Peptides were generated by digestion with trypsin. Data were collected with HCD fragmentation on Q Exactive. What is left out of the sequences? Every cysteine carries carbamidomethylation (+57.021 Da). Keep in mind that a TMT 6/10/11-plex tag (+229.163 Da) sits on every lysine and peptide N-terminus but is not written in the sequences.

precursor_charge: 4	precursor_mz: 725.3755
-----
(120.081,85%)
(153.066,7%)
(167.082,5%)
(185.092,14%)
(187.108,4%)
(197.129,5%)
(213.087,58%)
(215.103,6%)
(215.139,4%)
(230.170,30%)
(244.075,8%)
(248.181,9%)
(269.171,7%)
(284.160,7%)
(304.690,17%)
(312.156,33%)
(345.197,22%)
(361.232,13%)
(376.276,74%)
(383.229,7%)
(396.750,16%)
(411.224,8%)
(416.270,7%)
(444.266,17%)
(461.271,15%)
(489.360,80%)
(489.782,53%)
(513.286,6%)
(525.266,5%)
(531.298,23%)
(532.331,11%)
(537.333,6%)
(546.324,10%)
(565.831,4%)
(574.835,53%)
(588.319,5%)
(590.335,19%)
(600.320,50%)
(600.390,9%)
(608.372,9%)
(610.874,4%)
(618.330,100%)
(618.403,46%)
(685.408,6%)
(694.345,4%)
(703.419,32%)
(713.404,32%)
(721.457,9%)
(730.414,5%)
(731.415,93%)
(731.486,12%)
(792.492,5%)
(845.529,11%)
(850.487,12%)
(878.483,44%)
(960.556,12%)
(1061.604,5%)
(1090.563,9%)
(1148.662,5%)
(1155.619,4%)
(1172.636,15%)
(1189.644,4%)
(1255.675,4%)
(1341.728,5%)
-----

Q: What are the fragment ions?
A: y1 +K (376.276), y2 +L (489.360), y3 +E (618.403), y4 +L (731.486), y5 +N (845.529), y6 +D (960.556), y7 +T (1061.604), b1 +D (345.197), b2 +V (444.266), b3 +S (531.298), b4 +S (618.330), b5 +L (731.415), b6 +F (878.483), b8 +PD (1090.563), y3-H2O (600.390), y8-NH3 (1172.636), b3-H2O (513.286), b4-H2O (600.320), b5-H2O (713.404), a2 (416.270), a4 (590.335), a5 (703.419), a6 (850.487), int. PD-CO (185.092), int. VS (187.108), int. PD (213.087), int. DV (215.103), int. PDV (312.156), int. PDVV (411.224), int. PDVVN (525.266), imm. F (120.081), cleaved tag (230.170)

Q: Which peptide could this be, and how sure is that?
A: {"DVSSLFPDVVNCM[Oxidation]QTDNLELK": "90%"}